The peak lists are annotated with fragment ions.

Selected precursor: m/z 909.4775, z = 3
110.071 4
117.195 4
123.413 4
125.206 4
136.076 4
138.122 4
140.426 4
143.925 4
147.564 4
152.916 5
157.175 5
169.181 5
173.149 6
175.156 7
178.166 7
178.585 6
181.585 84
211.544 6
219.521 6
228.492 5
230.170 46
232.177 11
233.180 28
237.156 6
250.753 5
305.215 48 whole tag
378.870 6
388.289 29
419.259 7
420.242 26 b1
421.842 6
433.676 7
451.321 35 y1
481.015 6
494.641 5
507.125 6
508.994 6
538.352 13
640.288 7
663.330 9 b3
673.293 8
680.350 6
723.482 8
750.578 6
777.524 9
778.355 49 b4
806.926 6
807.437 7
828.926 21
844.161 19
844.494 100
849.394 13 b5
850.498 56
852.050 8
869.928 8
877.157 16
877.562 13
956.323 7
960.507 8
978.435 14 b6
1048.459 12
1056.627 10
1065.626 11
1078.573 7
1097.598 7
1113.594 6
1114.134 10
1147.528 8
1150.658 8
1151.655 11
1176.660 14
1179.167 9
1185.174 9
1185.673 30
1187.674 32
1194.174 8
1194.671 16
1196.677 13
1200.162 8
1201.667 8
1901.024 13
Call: (tmtpro)-DNEDAES(ph)VK(tmtpro)S(ph)K(tmtpro)K(tmtpro) (0.90)
Mods: a TMTpro tag on the N-terminus, phosphorylation on S7, a TMTpro tag on K9, phosphorylation on S10, a TMTpro tag on K11 and a TMTpro tag on K12; Molecular formula: C86[13C]28H194N20[15N]8O42P2; Intensity explained: 17%; Bonds covered: 6 of 11; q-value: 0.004

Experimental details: This one is from Plasmodium falciparum 3D7. Protein cleavage by trypsin. The instrument in this experiment was Orbitrap Eclipse; ions were fragmented by HCD.